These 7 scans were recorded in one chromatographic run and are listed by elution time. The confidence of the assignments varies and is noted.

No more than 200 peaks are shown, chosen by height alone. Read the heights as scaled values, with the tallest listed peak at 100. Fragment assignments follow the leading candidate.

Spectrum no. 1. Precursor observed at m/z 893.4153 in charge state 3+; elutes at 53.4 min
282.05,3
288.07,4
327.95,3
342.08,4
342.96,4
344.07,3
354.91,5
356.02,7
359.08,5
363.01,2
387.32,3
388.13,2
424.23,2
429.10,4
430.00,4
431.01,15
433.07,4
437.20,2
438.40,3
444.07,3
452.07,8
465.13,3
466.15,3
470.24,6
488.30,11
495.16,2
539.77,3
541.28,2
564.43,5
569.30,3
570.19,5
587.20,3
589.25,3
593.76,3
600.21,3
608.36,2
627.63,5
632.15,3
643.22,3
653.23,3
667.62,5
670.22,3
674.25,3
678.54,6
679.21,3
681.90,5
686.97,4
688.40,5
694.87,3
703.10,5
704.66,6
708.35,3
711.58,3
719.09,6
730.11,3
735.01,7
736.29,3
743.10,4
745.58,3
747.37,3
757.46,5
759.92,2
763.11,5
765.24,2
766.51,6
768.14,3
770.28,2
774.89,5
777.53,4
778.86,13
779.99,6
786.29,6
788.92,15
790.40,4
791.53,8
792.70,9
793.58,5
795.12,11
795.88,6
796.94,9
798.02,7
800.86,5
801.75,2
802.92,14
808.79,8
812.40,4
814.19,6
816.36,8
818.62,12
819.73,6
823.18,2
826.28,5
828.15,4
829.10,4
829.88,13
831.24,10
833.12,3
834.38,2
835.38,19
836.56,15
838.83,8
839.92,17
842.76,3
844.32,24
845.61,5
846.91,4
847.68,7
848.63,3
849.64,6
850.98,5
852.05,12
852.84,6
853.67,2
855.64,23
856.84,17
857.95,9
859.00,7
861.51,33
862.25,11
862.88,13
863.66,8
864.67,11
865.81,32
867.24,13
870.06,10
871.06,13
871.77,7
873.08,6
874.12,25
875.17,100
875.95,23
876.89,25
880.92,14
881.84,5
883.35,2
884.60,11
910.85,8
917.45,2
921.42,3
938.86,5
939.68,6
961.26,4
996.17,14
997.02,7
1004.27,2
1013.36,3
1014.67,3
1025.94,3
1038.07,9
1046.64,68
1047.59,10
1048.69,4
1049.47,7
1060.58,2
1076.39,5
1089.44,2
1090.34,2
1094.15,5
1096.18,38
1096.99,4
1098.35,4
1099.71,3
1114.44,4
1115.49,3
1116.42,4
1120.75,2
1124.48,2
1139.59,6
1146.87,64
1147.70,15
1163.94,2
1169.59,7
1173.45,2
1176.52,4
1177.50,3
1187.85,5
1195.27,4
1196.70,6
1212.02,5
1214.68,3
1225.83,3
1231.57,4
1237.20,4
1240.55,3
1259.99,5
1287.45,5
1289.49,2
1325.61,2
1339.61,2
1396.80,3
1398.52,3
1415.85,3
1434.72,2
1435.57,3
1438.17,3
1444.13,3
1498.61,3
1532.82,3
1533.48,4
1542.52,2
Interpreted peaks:
1532.82  y(13)
996.17  y(18)^2
1046.64  y(19)^2
1096.18  y(20)^2
1146.87  y(21)^2
288.07  b(3)
488.30  b(5)
587.20  b(6)
688.40  b(7)
917.45  b(9)
Possible sequences:
  DGDVTVTNDGATILSMM[Dioxidation]DVDHQIAK (unlikely, 15%)
  DGDVTVTNDGATILSM[Dioxidation]MDVDHQIAK (unlikely, 15%)

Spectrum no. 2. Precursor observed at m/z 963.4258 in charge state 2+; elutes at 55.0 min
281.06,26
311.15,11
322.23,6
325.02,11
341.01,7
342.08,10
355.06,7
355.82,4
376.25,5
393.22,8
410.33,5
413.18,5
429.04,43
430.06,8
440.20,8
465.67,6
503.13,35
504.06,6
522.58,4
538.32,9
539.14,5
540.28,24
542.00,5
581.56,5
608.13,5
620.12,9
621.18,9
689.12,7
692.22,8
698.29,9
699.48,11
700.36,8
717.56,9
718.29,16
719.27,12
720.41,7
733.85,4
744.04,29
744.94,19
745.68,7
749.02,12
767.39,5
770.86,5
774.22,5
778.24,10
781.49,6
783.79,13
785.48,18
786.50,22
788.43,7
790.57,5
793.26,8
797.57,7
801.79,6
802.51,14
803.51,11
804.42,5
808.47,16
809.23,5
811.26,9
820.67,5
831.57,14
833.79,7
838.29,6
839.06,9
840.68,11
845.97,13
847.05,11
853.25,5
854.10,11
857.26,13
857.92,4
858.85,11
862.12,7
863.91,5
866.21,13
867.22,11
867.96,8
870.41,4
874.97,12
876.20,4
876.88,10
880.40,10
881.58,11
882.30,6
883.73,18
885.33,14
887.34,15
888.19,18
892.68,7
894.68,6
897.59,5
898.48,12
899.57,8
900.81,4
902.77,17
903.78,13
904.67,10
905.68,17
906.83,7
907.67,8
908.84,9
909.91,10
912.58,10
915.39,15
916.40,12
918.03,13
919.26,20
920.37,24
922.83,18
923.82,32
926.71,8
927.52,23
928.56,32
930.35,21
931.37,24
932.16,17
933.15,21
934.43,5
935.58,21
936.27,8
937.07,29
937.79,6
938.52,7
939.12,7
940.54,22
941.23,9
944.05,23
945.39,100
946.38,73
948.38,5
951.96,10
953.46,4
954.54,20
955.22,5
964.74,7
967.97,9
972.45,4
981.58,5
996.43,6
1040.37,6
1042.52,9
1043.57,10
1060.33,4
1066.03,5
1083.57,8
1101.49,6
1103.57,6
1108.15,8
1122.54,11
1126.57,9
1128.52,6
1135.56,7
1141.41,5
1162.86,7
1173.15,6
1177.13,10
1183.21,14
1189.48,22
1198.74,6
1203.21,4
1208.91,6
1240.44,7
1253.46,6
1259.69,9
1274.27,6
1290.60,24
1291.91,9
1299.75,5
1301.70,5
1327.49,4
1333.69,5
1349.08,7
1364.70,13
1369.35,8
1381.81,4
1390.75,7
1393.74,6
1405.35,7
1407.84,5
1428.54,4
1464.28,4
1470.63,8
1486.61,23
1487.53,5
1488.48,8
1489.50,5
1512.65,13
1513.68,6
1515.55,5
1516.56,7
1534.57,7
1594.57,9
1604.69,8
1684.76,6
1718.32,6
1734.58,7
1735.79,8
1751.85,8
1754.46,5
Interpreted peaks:
322.23  y(2)
393.22  y(3)
540.28  y(4)
698.29  y(6)
785.48  y(7)
1042.52  y(9)
1189.48  y(10)
1290.60  y(11)
1486.61  y(13)
744.04  y(13)^2
808.47  y(14)^2
311.15  b(2)
440.20  b(3)
1141.41  b(9)
1604.69  b(14)
376.25  y(3)-NH3
767.39  y(7)-H2O
866.21  b(7)-H2O
1515.55  b(13)-H2O
1516.56  b(13)-NH3
1734.58  b(15)-NH3
954.54  parent-H2O^2
1487.53  y(13) M+1
Possible sequences:
  FM[Dioxidation]EPVTM[Oxidation]QESGTFAFR (possible, 40%)

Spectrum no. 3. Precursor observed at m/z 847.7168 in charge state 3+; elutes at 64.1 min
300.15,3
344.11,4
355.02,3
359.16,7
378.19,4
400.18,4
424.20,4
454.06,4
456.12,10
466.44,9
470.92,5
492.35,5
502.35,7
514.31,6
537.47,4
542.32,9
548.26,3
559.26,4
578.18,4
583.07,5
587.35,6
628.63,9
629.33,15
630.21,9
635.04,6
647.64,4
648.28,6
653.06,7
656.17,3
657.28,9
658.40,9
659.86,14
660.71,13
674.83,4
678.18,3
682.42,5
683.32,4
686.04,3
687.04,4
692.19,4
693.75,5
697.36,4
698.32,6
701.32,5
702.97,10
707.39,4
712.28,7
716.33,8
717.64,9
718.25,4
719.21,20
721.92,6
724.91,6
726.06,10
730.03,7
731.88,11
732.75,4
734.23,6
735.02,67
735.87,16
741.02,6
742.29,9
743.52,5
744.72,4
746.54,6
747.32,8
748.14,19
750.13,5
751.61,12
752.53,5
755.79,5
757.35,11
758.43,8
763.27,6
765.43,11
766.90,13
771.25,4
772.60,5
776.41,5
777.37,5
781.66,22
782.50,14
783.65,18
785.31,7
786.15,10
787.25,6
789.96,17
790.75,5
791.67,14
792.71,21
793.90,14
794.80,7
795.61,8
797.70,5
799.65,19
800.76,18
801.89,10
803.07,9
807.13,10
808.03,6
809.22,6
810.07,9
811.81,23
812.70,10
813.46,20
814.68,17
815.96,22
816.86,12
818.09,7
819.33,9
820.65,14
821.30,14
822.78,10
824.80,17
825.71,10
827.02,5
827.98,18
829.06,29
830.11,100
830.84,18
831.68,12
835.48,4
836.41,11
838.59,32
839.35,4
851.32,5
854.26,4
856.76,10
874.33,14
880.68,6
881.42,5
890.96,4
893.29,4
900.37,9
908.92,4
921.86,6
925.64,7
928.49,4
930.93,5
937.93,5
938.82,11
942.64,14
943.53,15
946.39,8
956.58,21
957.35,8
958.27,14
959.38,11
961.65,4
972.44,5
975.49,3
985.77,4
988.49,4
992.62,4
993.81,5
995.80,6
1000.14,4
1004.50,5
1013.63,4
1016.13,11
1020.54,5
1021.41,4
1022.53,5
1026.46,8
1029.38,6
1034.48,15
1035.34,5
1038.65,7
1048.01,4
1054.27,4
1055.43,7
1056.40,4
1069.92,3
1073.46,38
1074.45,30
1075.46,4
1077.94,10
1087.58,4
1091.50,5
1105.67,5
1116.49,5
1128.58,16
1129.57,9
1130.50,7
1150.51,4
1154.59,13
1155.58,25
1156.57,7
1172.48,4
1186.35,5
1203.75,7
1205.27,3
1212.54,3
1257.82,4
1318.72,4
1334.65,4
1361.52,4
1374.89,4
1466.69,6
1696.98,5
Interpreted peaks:
466.44  y(4)
629.33  y(5)
742.29  y(6)
813.46  y(7)
942.64  y(8)
1013.63  y(9)
1128.58  y(10)
735.02  y(13)^2
792.71  y(14)^2
829.06  y(22)^3
657.28  b(6)
1073.46  b(10)
900.37  b(17)^2
1074.45  b(10) M+1
1129.57  y(10) M+1
Possible sequences:
  GSIHDFPGFDPN[Deamidated]QDAEALYTAM[Oxidation]K (likely, 65%)
  GSIHDFPGFDPNQ[Deamidated]DAEALYTAM[Oxidation]K (unlikely, 20%)
  GSIHDFPGFDPNQDAEALYTAM[Oxidation]K as its M+1 isotope (unlikely, 5%)

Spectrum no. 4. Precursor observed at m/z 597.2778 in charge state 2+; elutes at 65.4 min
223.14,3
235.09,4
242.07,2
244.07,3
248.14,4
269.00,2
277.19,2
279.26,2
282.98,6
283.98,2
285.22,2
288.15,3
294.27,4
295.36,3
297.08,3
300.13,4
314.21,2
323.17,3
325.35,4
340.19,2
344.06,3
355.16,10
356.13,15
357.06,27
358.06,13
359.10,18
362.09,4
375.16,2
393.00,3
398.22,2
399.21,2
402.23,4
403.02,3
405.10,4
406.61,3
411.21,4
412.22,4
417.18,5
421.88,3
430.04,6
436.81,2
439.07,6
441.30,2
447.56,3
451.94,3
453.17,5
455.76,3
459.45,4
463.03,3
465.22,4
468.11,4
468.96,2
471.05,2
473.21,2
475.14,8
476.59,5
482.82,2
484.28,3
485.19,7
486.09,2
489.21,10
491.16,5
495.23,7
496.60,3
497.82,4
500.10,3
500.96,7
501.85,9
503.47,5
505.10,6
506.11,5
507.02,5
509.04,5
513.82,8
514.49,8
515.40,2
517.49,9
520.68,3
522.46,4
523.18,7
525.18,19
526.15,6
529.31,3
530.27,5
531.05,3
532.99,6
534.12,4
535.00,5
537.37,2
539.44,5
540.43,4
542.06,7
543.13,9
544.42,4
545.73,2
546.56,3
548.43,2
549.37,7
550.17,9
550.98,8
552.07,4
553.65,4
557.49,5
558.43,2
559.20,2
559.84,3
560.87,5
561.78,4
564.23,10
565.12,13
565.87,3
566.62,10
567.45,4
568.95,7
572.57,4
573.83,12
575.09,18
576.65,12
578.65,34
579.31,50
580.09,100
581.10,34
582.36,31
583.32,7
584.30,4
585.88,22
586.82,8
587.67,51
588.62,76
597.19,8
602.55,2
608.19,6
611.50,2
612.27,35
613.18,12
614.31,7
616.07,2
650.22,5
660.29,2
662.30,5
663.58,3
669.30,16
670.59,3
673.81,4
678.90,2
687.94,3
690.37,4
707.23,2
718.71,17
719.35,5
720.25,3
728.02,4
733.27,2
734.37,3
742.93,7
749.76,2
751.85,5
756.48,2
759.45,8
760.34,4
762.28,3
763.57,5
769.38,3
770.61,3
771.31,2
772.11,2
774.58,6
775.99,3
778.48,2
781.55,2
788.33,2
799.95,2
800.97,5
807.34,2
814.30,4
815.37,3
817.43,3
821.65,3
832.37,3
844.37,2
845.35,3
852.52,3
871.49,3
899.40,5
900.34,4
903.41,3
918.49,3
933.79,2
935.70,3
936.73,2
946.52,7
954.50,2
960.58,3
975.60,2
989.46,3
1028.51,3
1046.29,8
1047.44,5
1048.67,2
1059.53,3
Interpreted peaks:
248.14  y(2)
362.09  y(3)
525.18  y(4)
612.27  y(5)
235.09  b(2)
582.36  b(5)
669.30  b(6)
832.37  b(7)
946.52  b(8)
564.23  b(5)-H2O
588.62  parent-H2O^2
526.15  y(4) M+1
583.32  b(5) M+1
613.18  y(5) M+1
Possible sequences:
  AYSLFSYNTQ (confident, 98%)

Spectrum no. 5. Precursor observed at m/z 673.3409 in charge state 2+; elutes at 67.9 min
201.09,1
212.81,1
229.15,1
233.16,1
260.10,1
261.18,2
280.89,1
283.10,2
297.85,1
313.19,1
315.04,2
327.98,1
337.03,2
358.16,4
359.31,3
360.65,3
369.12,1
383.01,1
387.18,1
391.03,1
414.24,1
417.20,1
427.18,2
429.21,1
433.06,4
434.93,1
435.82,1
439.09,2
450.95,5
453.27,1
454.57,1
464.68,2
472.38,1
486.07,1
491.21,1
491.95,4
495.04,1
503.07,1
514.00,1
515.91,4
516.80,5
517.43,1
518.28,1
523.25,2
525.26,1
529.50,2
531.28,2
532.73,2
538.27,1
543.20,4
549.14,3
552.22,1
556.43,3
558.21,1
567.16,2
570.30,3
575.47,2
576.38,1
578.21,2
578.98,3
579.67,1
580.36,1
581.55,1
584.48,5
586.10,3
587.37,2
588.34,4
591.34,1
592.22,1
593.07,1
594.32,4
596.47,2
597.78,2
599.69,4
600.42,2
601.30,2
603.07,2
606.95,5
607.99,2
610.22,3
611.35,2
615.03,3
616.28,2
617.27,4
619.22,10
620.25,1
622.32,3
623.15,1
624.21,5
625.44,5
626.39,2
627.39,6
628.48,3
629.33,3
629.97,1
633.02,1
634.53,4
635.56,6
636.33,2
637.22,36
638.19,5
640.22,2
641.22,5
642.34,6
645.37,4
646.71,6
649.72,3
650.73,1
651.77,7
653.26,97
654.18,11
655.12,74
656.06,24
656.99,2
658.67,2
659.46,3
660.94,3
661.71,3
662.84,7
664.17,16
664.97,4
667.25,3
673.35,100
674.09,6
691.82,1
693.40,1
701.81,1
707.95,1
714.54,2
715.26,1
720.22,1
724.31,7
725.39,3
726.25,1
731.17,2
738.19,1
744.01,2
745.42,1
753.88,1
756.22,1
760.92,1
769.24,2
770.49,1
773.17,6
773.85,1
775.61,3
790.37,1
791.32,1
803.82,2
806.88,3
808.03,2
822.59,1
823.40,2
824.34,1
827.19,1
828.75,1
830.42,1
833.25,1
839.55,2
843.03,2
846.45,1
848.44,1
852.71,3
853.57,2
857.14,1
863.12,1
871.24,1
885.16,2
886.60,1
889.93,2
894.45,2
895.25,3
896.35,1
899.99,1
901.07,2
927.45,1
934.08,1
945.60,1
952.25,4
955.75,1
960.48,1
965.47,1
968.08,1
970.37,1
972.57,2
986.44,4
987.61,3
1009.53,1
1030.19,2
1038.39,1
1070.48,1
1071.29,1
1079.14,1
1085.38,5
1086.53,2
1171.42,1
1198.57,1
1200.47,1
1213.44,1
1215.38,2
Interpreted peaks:
653.26  y(5)
724.31  y(6)
986.44  y(8)
523.25  b(4)
622.32  b(5)
664.17  parent-H2O^2
623.15  b(5) M+1
654.18  y(5) M+1
725.39  y(6) M+1
987.61  y(8) M+1
Possible sequences:
  FLVYVAN[Deamidated]FDEK (likely, 75%)

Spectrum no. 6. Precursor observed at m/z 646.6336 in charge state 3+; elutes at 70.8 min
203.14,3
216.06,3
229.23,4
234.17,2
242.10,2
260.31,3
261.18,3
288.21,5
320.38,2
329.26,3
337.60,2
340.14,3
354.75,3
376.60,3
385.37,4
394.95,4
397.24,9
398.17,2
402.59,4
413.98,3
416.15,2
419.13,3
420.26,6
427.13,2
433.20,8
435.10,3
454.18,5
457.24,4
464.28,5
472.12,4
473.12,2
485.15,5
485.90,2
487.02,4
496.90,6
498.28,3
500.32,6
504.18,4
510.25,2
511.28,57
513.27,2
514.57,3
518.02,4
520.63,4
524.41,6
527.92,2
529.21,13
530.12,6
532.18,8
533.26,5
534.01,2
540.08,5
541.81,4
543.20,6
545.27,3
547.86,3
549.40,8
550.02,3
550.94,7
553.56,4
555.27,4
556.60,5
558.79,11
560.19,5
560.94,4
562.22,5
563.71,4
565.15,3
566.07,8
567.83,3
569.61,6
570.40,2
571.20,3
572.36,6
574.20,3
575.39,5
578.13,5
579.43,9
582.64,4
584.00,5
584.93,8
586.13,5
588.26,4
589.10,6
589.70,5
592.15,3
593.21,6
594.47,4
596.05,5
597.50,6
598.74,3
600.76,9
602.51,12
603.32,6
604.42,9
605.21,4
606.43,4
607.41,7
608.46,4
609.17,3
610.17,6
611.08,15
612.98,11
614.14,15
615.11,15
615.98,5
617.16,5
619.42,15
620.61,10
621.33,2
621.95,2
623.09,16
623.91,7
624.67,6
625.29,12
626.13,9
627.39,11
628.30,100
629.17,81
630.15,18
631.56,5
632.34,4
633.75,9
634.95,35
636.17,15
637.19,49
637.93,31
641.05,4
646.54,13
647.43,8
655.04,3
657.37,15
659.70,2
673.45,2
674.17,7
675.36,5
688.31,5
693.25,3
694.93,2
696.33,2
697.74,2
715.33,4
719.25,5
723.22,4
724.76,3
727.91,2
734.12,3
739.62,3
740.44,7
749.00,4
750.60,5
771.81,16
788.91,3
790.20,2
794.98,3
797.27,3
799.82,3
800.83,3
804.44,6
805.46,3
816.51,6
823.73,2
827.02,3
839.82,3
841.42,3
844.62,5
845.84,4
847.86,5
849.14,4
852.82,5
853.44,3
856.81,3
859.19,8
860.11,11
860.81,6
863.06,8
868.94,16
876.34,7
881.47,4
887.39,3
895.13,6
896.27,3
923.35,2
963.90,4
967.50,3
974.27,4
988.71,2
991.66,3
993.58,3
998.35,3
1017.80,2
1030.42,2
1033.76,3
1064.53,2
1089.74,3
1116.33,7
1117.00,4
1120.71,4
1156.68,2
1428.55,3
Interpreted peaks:
234.17  y(2)
510.25  y(4)
657.37  y(5)
804.44  y(6)
633.75  y(11)^2
203.14  b(2)
560.19  b(5)
1428.55  b(13)
558.79  b(11)-H2O^2
397.24  y(3) or b(4)
532.18  y(9)^2 or a(5)
771.81  y(13)^2 or b(14)^2
805.46  y(6) M+1
Possible sequences:
  TTPPM[Dioxidation]LDSDGSFFLYSK (unlikely, 35%)

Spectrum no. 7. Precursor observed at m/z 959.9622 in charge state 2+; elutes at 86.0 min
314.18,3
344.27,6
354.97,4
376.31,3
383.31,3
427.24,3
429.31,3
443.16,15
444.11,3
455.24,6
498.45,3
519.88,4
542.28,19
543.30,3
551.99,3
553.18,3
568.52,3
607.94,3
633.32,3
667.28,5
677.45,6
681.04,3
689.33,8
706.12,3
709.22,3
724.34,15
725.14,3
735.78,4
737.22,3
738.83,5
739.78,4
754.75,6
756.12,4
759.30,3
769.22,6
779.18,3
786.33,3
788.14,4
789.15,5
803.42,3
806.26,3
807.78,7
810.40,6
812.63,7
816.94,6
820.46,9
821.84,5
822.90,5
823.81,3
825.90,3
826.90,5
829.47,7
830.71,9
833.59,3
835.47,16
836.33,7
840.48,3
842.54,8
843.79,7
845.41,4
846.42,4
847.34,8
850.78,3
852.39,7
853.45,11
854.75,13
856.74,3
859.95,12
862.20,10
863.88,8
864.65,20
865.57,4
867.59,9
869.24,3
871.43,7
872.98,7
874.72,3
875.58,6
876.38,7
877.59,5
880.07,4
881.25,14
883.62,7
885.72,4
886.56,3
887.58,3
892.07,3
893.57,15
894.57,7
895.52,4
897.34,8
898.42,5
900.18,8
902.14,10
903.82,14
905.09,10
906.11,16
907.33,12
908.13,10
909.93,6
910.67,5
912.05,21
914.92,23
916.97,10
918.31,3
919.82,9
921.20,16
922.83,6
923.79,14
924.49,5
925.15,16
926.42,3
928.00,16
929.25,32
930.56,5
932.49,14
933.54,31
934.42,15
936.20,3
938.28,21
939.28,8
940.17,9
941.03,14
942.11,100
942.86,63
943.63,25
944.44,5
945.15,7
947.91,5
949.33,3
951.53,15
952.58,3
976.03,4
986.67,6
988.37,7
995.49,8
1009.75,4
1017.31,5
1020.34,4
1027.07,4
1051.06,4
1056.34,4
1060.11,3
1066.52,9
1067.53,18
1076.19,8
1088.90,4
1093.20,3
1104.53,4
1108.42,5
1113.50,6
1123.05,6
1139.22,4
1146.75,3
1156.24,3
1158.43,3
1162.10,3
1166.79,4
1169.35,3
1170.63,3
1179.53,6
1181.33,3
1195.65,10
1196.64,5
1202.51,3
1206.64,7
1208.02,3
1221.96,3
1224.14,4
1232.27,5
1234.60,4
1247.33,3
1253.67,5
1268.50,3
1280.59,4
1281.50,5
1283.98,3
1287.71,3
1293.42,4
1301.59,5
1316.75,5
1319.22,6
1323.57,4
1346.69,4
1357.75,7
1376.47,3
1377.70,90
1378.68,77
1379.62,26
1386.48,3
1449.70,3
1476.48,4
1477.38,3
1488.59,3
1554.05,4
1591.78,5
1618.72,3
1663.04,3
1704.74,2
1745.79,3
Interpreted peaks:
455.24  y(3)
667.28  y(5)
724.34  y(6)
852.39  y(7)
1066.52  y(9)
1280.59  y(11)
1377.70  y(12)
689.33  y(12)^2
1591.78  y(14)
1704.74  y(15)
443.16  b(4)
542.28  b(5)
853.45  b(8)
1067.53  b(10)
1195.65  b(11)
835.47  b(8)-H2O
1234.60  b(12)-H2O
444.11  b(4) M+1
543.30  b(5) M+1
836.33  b(8)-H2O M+1
1196.64  b(11) M+1
1378.68  y(12) M+1
Possible sequences:
  VDIDVPDVDVQGPDWHL (confident, 99%)

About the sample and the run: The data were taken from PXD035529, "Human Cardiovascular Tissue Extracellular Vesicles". Digestion: trypsin. Instrument: Orbitrap Fusion Lumos (fragmentation by CID). Expect fragment mass errors of up to 0.5 m/z.